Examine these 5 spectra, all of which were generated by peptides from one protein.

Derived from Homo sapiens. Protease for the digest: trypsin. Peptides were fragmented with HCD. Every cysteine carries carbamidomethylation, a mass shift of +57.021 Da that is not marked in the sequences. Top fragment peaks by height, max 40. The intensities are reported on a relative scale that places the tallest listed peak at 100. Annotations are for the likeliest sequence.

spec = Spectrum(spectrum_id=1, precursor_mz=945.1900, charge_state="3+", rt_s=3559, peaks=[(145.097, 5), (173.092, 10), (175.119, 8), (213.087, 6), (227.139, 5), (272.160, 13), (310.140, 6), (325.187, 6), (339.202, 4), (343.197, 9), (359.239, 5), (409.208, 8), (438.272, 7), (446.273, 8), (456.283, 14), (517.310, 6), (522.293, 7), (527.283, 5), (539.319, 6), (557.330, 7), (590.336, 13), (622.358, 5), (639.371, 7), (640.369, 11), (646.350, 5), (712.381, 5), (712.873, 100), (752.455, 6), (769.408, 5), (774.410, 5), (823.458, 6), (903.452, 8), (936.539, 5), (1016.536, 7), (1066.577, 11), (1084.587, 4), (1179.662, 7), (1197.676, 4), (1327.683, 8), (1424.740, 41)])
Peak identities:
m/z 145.097: a2
m/z 173.092: b2
m/z 175.119: y1
m/z 213.087: PD internal
m/z 272.160: b3
m/z 310.140: PPD internal
m/z 325.187: b4-H2O
m/z 343.197: b4
m/z 359.239: y3
m/z 409.208: PPDV internal
m/z 438.272: b5-H2O
m/z 446.273: y4
m/z 456.283: b5
m/z 517.310: y5
m/z 522.293: PPDVI internal
m/z 539.319: b6-H2O
m/z 557.330: b6
m/z 639.371: PDITLV internal
m/z 640.369: b7-H2O
m/z 646.350: y6
m/z 712.873: y13^2
m/z 769.408: y14^2
m/z 774.410: y7
m/z 903.452: y8
m/z 1016.536: y9
m/z 1066.577: b11-H2O
m/z 1084.587: b11
m/z 1179.662: b12-H2O
m/z 1197.676: b12
m/z 1327.683: y12
m/z 1424.740: y13
Best candidate: TAVALTTPDITLVLPPDVIQ(+0.98)QEASALR [0.95]

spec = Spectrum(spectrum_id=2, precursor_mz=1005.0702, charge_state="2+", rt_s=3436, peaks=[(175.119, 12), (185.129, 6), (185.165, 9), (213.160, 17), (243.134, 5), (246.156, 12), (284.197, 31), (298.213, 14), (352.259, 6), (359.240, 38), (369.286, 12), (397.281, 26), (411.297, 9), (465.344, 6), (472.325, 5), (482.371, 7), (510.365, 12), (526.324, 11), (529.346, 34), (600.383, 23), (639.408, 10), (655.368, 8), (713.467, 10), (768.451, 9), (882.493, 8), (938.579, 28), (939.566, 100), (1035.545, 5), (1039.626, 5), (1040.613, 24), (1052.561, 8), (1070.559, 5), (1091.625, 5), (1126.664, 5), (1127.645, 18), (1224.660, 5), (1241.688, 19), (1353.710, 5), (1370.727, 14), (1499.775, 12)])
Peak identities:
m/z 175.119: y1
m/z 185.129: LA internal
m/z 185.165: a2
m/z 213.160: b2
m/z 243.134: LE internal
m/z 246.156: y2
m/z 284.197: b3
m/z 298.213: LAL internal
m/z 359.240: y3
m/z 369.286: a4
m/z 397.281: b4
m/z 411.297: LALL internal
m/z 472.325: y4
m/z 482.371: a5
m/z 510.365: b5
m/z 529.346: y5
m/z 600.383: y6
m/z 639.408: b6
m/z 713.467: y7
m/z 768.451: b7
m/z 882.493: b8
m/z 939.566: y9
m/z 1040.613: y10
m/z 1052.561: b10-H2O
m/z 1127.645: y11
m/z 1224.660: y12-NH3
m/z 1241.688: y12
m/z 1353.710: y13-NH3
m/z 1370.727: y13
m/z 1499.775: y14
Best candidate: VLALLEENSTPQ(+0.98)LAGILAR [0.99]

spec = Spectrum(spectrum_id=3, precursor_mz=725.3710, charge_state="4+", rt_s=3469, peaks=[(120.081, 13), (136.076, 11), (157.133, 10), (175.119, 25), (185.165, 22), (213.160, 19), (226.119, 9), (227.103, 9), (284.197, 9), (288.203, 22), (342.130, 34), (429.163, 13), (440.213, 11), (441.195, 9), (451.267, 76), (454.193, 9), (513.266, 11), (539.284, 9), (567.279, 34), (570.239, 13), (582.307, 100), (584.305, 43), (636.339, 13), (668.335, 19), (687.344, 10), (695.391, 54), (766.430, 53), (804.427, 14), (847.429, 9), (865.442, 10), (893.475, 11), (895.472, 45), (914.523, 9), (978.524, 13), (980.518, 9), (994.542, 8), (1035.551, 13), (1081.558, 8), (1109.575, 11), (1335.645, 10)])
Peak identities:
m/z 136.076: imm. Y
m/z 175.119: y1
m/z 185.165: a2
m/z 213.160: b2
m/z 227.103: PE internal
m/z 288.203: y2
m/z 342.130: PED internal
m/z 429.163: SPED internal
m/z 441.195: PEDV internal
m/z 451.267: y3
m/z 513.266: b5
m/z 539.284: PSLGPS internal
m/z 567.279: b6-NH3
m/z 570.239: PEDVQ(+0.98) internal
m/z 582.307: y4
m/z 584.305: b6
m/z 668.335: y11^2
m/z 695.391: y5
m/z 766.430: y6
m/z 847.429: b9-H2O
m/z 865.442: b9
m/z 895.472: y7
m/z 978.524: b10
m/z 994.542: y8
m/z 1035.551: b11
m/z 1109.575: y9
Best candidate: VLNGEAPPSLGPSSVASPEDVQ(+0.98)ALMYLR [0.99]

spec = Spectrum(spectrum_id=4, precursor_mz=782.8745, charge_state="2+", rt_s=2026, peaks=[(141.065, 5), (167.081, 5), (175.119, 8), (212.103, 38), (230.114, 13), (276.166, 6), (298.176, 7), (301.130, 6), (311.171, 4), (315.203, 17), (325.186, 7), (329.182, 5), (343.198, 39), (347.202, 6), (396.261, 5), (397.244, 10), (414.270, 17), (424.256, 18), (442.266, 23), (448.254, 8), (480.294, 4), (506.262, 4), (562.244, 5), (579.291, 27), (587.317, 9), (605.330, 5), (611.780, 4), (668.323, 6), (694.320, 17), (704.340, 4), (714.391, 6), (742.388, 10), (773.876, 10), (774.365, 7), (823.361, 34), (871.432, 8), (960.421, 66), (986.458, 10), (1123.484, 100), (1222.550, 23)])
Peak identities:
m/z 141.065: b2-H2O
m/z 175.119: y1
m/z 212.103: b3-H2O
m/z 230.114: b3
m/z 276.166: y2
m/z 301.130: YH internal
m/z 315.203: a4
m/z 325.186: b4-H2O
m/z 343.198: b4
m/z 347.202: y3
m/z 414.270: a5
m/z 424.256: b5-H2O
m/z 442.266: b5
m/z 448.254: y4
m/z 562.244: y9^2
m/z 579.291: y5
m/z 587.317: b6-H2O
m/z 605.330: b6
m/z 611.780: y10^2
m/z 668.323: y11^2
m/z 694.320: y6
m/z 714.391: a7
m/z 742.388: b7
m/z 773.876: precursor-H2O^2
m/z 774.365: precursor-NH3^2
m/z 823.361: y7
m/z 871.432: b8
m/z 960.421: y8
m/z 986.458: b9
m/z 1123.484: y9
m/z 1222.550: y10
Best candidate: GTALVYHEDMTATR [0.99]

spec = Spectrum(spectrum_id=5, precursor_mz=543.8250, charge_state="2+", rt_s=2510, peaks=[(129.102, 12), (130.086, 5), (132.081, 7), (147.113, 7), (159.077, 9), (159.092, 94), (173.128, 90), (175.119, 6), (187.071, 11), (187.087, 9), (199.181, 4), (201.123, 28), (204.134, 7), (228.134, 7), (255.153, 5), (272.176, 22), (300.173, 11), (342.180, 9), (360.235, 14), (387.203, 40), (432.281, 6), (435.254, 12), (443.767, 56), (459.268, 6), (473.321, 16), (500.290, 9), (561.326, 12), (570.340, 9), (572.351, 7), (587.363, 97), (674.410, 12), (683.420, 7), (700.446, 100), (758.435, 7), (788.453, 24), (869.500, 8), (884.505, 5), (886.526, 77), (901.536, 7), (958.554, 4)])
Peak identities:
m/z 129.102: y1-H2O
m/z 130.086: y1-NH3
m/z 147.113: y1
m/z 159.092: imm. W
m/z 173.128: a2
m/z 201.123: b2
m/z 204.134: y2
m/z 228.134: LN internal
m/z 272.176: LW-CO internal
m/z 300.173: LW internal
m/z 360.235: y3
m/z 387.203: b3
m/z 435.254: y7-NH3^2
m/z 443.767: y7^2
m/z 473.321: y4
m/z 500.290: b4
m/z 570.340: y5-NH3
m/z 587.363: y5
m/z 683.420: y6-NH3
m/z 700.446: y6
m/z 869.500: y7-NH3
m/z 886.526: y7
Best candidate: SLWLNIRGK [0.99]

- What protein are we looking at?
  Polyamine deacetylase HDAC10 (HDAC10, Q969S8).

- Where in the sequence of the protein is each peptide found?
  GTALVYHEDMTATR (2-15), TAVALTTPDITLVLPPDVIQQEASALR (412-438), SLWLNIRGK (526-534), VLALLEENSTPQLAGILAR (605-623), VLNGEAPPSLGPSSVASPEDVQALMYLR (624-651).

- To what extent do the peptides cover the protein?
  The peptides include 97 of the 669 residues of the protein (14%).